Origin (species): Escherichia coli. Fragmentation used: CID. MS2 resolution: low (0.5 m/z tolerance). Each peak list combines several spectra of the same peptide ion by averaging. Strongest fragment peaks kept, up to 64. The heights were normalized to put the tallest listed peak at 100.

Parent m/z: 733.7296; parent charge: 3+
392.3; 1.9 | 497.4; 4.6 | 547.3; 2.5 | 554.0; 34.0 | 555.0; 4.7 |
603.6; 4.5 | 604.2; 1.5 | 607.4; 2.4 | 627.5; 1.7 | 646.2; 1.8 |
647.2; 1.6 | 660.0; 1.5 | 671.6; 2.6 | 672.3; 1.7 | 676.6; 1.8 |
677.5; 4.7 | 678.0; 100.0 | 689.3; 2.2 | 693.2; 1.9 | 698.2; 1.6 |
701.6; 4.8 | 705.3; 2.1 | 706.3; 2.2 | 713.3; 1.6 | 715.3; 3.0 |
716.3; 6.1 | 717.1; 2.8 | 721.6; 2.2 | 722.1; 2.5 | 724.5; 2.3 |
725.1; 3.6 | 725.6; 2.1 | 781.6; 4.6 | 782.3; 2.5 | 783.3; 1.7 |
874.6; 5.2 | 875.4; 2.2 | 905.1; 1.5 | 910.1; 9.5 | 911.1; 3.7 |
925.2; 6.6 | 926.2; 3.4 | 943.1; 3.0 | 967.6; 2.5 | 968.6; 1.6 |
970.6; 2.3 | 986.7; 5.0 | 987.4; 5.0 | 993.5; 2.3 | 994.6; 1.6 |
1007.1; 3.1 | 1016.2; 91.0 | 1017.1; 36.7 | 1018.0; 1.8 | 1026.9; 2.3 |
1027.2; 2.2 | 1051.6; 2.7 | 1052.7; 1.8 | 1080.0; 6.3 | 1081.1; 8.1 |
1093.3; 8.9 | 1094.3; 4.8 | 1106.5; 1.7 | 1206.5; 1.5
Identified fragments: {"b10 2+": 547.3, "y10 2+": 554.0, "y18 3+": 678.0, "y14 2+": 781.6, "y15 2+": 874.6, "y16 2+": 910.1, "y17 2+": 967.6, "b18 2+": 970.6, "y9": 993.5, "y9 iso1": 994.6, "y18 2+": 1016.2, "b19 2+": 1027.2, "y19 2+": 1051.6, "b10": 1093.3, "b10 iso1": 1094.3}
Assignment: PAPDAWSRPDIPLHALAMLK
Assignment confidence: 99%
Mods: none
Monoisotopic mass: 2198.1670 Da
Explained intensity: 61%
Backbone bonds with an ion: 10 of 19
Protein: Aconitate hydratase B (acnB, P36683)
Position in protein: 184-203
Order not shown by the fragments: S7-D10, P12-M18